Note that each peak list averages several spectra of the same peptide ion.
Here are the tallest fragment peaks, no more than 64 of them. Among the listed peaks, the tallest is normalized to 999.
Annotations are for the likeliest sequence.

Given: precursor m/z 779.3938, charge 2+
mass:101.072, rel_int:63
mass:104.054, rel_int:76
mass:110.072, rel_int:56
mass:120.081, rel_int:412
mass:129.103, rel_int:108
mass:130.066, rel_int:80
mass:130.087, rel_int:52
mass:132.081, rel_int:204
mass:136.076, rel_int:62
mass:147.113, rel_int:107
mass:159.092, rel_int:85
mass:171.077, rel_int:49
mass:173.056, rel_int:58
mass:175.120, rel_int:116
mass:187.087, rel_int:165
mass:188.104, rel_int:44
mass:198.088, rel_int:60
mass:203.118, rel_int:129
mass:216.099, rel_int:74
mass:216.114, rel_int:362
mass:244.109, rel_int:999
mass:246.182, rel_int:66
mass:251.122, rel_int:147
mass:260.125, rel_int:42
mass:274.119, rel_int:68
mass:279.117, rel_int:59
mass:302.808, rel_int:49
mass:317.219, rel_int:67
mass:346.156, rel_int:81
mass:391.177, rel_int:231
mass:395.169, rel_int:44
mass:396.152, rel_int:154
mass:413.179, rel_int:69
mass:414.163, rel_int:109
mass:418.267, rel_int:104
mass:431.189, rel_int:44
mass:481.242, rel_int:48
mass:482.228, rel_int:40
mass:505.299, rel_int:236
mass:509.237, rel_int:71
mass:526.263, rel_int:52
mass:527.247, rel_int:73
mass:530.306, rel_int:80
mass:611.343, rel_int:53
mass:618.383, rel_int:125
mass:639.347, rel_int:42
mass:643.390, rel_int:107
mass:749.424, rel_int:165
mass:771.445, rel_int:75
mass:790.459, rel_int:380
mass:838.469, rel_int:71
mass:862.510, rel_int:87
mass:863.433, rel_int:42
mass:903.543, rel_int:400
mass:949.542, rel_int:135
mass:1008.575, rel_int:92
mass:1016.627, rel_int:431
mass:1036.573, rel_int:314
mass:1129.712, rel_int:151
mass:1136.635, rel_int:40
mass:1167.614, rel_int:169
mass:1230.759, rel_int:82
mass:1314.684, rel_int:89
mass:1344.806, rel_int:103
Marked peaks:
| m/z | ion |
|---|---|
| 147.11 | y1 |
| 246.18 | y2 |
| 317.22 | y3 |
| 418.27 | y4 |
| 505.30 | y5 |
| 618.38 | y6 |
| 749.42 | y7 |
| 862.51 | y8 |
| 949.54 | y9 |
| 1036.57 | y10 |
| 1167.61 | y11 |
| 1314.68 | y12 |
| 244.11 | b2 |
| 391.18 | b3 |
| 129.10 | y1-H2O |
| 130.09 | y1-NH3 |
| 216.11 | a2 |
| 251.12 | FM-CO internal |
| 260.13 | STA internal |
| 279.12 | FM internal |
| 104.05 | imm M |
| 120.08 | imm F |
| 159.09 | imm W |
Rank 1: GWFMSSLMISTAVK
Chance of being right: 99%
Next best: none
Modified residues: none
Elemental formula: C71H112N16O19S2
Theoretical neutral mass: 1556.7731 Da
Matched intensity: 50%

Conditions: Sample organism: Escherichia coli. Fragmentation by HCD.